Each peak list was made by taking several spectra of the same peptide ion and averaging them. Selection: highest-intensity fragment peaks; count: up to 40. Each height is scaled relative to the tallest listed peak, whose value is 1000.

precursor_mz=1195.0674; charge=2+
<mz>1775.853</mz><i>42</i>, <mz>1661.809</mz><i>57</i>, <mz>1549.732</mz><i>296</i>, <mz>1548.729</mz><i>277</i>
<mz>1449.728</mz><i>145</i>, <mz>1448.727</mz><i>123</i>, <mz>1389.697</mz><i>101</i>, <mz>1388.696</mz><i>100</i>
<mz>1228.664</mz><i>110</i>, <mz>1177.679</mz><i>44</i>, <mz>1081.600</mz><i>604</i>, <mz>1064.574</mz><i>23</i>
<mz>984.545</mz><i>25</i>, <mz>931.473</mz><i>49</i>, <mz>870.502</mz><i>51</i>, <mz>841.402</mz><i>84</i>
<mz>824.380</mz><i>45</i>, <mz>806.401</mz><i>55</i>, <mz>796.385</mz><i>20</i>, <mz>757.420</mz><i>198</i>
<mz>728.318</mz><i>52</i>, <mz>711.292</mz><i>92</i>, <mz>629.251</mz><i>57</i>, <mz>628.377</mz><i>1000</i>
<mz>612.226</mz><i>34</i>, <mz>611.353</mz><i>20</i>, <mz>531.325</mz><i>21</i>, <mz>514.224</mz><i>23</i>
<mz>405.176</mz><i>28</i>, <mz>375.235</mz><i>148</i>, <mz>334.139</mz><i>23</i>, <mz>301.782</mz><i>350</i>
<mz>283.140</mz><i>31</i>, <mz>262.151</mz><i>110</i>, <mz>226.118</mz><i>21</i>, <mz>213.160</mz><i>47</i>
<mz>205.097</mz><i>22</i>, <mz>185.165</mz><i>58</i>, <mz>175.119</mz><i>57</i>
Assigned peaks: 175.119: y1 +R, 262.151: y2 +S, 375.235: y3 +I, 531.325: y5 +GV, 628.377: y6 +P, 757.420: y7 +E, 870.502: y8 +L, 984.545: y9 +N, 1081.600: y10 +P, 1228.664: y11 +F, 1388.696: y12 +C[+57.0215], 1548.729: y13 +C[+57.0215], 1661.809: y14 +I, 1775.853: y15 +N, 213.160: b2 +IV, 728.318: b7, 841.402: b8 +I, 611.353: y6-NH3, 1064.574: y10-NH3, 711.292: b7-NH3, 824.380: b8-NH3, 185.165: a2, 1389.697: y12 M+1, 1549.732: y13 M+1
Possible peptides:
- IVDNGDNIC[+57.0215]C[+57.0215]FPNLEPGVISR	99%
Mods: carbamidomethylation on C9 and carbamidomethylation on C10
Elemental formula: C101H161N29O34S2
Theoretical neutral mass: 2388.1202 Da
Bonds covered: 15 of 20
Protein match: Uncharacterized protein YagK (yagK, P77657)

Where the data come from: The sample analysed here came from Escherichia coli. The data were collected using HCD fragmentation.